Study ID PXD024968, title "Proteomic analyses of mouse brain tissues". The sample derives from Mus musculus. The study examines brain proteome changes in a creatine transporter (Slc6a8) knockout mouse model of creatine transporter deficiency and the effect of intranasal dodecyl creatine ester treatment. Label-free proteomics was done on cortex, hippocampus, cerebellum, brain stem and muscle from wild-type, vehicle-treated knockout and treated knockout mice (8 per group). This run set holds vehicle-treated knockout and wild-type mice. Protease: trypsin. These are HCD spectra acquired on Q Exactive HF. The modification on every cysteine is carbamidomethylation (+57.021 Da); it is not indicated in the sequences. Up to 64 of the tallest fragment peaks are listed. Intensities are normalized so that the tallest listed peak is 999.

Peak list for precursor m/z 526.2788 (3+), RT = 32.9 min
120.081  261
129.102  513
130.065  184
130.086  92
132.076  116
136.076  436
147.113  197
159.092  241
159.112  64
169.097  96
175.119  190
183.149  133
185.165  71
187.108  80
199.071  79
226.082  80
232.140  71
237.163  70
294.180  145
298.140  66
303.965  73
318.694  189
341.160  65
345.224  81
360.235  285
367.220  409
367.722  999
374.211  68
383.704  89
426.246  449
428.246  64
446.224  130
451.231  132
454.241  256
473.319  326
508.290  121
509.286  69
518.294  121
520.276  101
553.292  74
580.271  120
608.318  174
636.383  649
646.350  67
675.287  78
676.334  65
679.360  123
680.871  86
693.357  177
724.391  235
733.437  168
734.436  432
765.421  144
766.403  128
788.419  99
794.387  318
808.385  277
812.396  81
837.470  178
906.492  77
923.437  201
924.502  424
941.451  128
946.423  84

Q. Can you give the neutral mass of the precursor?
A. 1575.815 Da, from (m/z − 1.00728) × 3.

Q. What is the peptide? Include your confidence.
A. {"ESVRPGWEYLGRK": "secure"}

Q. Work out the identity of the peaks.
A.
  129.102 y1-H2O
  130.086 y1-NH3
  136.076 Imm-Y
  147.113 y1
  159.092 Imm-W
  199.071 b2-H2O
  237.163 y4++
  298.140 b3-H2O
  318.694 y5++
  341.160 internal-PGW
  360.235 y3
  374.211 y6-H2O++
  454.241 b4-H2O
  473.319 y4
  520.276 parent-H2O+++
  553.292 y9++
  608.318 b6-H2O
  636.383 y5
  680.871 y11++
  724.391 y12++
  765.421 y6
  794.387 b7-H2O
  812.396 b7
  923.437 b8-H2O
  941.451 b8
Likely co-fragmented peptide: NQDLEFER, charge 2, m/z 525.74; its peaks: y1 175.119, y3 451.231, y4 580.271, y5 693.357, y6 808.385